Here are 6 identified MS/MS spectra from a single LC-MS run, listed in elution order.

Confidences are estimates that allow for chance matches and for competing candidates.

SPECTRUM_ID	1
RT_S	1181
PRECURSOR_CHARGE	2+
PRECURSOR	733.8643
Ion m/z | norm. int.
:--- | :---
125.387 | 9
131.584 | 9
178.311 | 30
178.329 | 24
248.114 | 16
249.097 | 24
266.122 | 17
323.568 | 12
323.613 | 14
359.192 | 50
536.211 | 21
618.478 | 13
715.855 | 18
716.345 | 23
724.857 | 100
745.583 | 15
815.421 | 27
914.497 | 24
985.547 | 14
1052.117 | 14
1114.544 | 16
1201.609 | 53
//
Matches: {"QHSEAVATGVQPDK": "90%"}
Monoisotopic mass: 1465.7161 Da; Mass error: -1.4 ppm; Matched intensity: 64%; Backbone bonds with an ion: 5 of 13; Neutral mass: 1465.714 Da
Peak labels:
b2-H2O: 248.114
b2-NH3: 249.097
b2: 266.122
y3: 359.192
b5-NH3: 536.211
parent-H2O²⁺: 724.857
y8: 815.421
y9: 914.497
y10: 985.547
y12: 1201.609

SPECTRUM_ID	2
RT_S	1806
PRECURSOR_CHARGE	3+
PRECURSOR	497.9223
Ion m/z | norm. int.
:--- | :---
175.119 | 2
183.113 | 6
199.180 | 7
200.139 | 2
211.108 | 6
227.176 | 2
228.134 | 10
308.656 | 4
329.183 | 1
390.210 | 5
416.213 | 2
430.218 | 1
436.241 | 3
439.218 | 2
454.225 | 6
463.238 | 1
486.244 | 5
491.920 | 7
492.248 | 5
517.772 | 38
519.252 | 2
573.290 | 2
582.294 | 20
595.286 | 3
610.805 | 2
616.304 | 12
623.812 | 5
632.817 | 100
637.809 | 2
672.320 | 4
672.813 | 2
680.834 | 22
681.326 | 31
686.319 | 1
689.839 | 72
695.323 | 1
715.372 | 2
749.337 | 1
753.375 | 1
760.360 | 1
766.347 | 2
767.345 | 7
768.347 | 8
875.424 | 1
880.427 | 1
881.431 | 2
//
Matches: {"LNTEYRVPESQR": "99%"}
Monoisotopic mass: 1490.7478 Da; Mass error: -1.8 ppm; Matched intensity: 84%; Backbone bonds with an ion: 10 of 11; Neutral mass: 1490.745 Da
Peak labels:
y1: 175.119
a2: 200.139
b2-NH3: 211.108
b2: 228.134
y5²⁺: 308.656
b3: 329.183
y3: 390.210
b7-NH3²⁺: 430.218
y7²⁺: 436.241
parent-H2O³⁺: 491.920
parent-NH3³⁺: 492.248
y8²⁺: 517.772
y4: 519.252
y9-H2O²⁺: 573.290
y9²⁺: 582.294
y5: 616.304
y10-H2O²⁺: 623.812
y10²⁺: 632.817
y11-H2O²⁺: 680.834
y11-NH3²⁺: 681.326
y11²⁺: 689.839
y6: 715.372
b6-NH3: 760.360

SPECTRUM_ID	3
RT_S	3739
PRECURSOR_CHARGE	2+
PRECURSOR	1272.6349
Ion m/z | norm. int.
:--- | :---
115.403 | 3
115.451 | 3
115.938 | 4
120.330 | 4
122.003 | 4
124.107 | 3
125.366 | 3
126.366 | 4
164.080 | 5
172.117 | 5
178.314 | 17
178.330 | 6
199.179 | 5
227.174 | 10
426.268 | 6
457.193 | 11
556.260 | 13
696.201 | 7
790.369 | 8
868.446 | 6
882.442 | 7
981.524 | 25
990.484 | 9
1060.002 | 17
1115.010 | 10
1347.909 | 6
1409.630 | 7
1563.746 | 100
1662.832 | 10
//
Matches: {"LLAQPTEEVPGGSFQSLQNANTSR": "90%"}
Monoisotopic mass: 2543.2616 Da; Mass error: -2.5 ppm; Matched intensity: 72%; Backbone bonds with an ion: 6 of 23; Neutral mass: 2543.255 Da
Peak labels:
a2: 199.179
b2: 227.174
b4: 426.268
int(PTEE): 457.193
int(PTEEV): 556.260
y7: 790.369
b8: 882.442
b9: 981.524
y9: 990.484
y20²⁺: 1060.002
y21-H2O²⁺: 1115.010
y15: 1563.746
y16: 1662.832

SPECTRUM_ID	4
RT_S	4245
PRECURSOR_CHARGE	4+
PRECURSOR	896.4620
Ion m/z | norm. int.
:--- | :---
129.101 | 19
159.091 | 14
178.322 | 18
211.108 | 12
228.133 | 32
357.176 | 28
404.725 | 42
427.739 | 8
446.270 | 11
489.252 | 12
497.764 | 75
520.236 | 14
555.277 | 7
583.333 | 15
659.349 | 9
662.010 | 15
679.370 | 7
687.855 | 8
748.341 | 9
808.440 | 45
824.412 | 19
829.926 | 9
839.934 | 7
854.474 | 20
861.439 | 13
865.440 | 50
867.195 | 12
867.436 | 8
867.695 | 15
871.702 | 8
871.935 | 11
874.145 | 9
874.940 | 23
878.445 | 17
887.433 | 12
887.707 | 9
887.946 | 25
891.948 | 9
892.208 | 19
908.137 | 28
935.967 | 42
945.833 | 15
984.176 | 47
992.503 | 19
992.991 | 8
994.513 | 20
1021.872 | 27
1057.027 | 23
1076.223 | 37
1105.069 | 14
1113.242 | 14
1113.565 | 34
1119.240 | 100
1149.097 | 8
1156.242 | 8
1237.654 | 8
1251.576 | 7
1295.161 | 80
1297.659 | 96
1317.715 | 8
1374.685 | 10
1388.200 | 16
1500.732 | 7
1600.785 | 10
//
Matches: {"VQEYIDLKPEAALELPDRQPPADWPQHGTIR": "99%"}
Monoisotopic mass: 3581.8267 Da; Mass error: -2.2 ppm; Matched intensity: 79%; Backbone bonds with an ion: 20 of 30; Neutral mass: 3581.819 Da
Peak labels:
imm. W: 159.091
b2-NH3: 211.108
b2: 228.133
b3: 357.176
y7²⁺: 404.725
y4: 446.270
y8-NH3²⁺: 489.252
y8²⁺: 497.764
b4: 520.236
y9²⁺: 555.277
y5: 583.333
y17³⁺: 662.010
y12²⁺: 687.855
b6: 748.341
y7: 808.440
y14²⁺: 829.926
b7: 861.439
y23³⁺: 865.440
y15-H2O²⁺: 878.445
y15²⁺: 887.433
parent-H2O⁴⁺: 891.948
parent-NH3⁴⁺: 892.208
y24³⁺: 908.137
y16²⁺: 935.967
y25³⁺: 945.833
y26³⁺: 984.176
y17²⁺: 992.503
y8: 994.513
y27³⁺: 1021.872
y18²⁺: 1057.027
y28³⁺: 1076.223
b19²⁺: 1105.069
y19²⁺: 1113.565
y29³⁺: 1119.240
y20²⁺: 1149.097
b22²⁺: 1237.654
b23²⁺: 1295.161
y23²⁺: 1297.659
y12: 1374.685
b24²⁺: 1388.200

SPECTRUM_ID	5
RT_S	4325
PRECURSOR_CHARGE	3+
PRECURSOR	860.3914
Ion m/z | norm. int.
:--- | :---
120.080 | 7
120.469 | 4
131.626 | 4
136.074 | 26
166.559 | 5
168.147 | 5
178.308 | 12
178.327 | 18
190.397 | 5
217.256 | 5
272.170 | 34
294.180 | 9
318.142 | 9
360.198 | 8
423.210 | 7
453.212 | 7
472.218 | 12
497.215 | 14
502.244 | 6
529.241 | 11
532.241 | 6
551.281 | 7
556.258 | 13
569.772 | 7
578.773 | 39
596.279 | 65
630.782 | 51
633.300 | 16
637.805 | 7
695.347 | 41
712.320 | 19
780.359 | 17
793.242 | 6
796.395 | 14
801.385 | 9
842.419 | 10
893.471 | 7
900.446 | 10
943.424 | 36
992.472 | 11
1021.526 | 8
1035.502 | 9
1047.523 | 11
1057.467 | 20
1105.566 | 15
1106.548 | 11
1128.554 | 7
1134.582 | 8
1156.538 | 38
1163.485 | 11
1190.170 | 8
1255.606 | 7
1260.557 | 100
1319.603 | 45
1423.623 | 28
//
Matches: {"RFLDTYM[+15.9949]NVYPGYYFTGDGAGR": "90%"}
Monoisotopic mass: 2578.1587 Da; Mass error: -2.5 ppm; Matched intensity: 54%; Backbone bonds with an ion: 8 of 21; Neutral mass: 2578.152 Da
Peak labels:
imm. F: 120.080
imm. Y: 136.074
int(YPG): 318.142
y4: 360.198
b7²⁺: 472.218
b8²⁺: 529.241
y6: 532.241
b9-H2O²⁺: 569.772
b9²⁺: 578.773
y12²⁺: 630.782
y13²⁺: 712.320
y8: 780.359
b6: 796.395
b7: 943.424
b8: 1057.467
b9: 1156.538
b10-CH4SO: 1255.606
y12: 1260.557
b10: 1319.603
y13: 1423.623

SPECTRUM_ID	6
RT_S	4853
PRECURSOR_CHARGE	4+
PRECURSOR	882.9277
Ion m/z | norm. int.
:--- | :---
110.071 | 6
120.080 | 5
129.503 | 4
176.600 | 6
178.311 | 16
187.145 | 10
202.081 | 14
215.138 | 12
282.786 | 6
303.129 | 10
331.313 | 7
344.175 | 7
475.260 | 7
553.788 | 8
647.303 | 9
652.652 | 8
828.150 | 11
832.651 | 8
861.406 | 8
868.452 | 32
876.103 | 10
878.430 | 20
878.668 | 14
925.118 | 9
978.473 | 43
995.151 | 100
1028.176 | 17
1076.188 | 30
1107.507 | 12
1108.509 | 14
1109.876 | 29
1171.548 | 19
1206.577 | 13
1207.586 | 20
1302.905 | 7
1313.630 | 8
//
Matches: {"SNTGSVPLFHFSAVEPHSNLWDTHPTFTQFK": "90%"}
Monoisotopic mass: 3527.6899 Da; Mass error: -2.3 ppm; Matched intensity: 70%; Backbone bonds with an ion: 11 of 30; Neutral mass: 3527.682 Da
Peak labels:
imm. H: 110.071
imm. F: 120.080
b2: 202.081
b3: 303.129
y9²⁺: 553.788
y16³⁺: 652.652
y14²⁺: 861.406
y7: 868.452
y22³⁺: 876.103
parent-H2O⁴⁺: 878.430
parent-NH3⁴⁺: 878.668
y23³⁺: 925.118
y16²⁺: 978.473
y25³⁺: 995.151
y26³⁺: 1028.176
y28³⁺: 1076.188
y29³⁺: 1109.876
y20²⁺: 1171.548
y22²⁺: 1313.630

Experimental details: The study's record names Yarrowia lipolytica and Rhodotorula toruloides. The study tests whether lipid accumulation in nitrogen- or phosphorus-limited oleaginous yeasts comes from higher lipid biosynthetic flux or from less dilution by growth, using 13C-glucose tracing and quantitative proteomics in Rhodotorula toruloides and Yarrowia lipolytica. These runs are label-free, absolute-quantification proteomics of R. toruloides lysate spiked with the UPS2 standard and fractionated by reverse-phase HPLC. Sample details: strain: IFO0880; material: cells; method: label-free data-dependent acquisition, Orbitrap Fusion Lumos. The peptides result from digestion with trypsin. Method used for fragmentation: HCD.